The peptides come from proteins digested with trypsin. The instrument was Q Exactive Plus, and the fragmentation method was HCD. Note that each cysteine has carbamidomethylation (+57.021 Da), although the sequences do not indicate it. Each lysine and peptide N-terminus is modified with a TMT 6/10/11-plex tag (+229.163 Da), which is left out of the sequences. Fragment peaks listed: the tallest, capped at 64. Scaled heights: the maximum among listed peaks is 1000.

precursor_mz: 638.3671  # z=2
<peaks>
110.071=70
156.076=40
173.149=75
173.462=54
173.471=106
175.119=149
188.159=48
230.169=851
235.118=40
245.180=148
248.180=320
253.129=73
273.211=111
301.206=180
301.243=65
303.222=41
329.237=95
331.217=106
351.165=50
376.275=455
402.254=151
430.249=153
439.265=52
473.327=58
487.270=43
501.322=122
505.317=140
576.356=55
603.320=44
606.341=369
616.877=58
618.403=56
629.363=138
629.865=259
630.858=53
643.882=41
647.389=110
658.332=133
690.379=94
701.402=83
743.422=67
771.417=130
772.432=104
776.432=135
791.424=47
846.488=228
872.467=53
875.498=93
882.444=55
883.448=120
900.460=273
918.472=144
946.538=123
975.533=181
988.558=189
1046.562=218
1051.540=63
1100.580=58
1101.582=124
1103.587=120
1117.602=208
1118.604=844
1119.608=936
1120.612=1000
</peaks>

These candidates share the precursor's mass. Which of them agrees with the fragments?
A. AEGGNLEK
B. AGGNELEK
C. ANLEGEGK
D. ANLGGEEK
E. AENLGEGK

A fits best.

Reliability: confident, 99%
Labelled peaks: 230.169 = whole tag | 273.211 = a1 | 301.206 = b1 | 376.275 = y1 | 402.254 = a2 | 430.249 = b2 | 487.270 = b3 | 505.317 = y2 | 618.403 = y3 | 629.363 = precursor-H2O^2 | 658.332 = b5 | 743.422 = a6 | 771.417 = b6 | 772.432 = y5-NH3 | 846.488 = y6 | 872.467 = a7 | 882.444 = b7-H2O | 900.460 = b7 | 975.533 = y7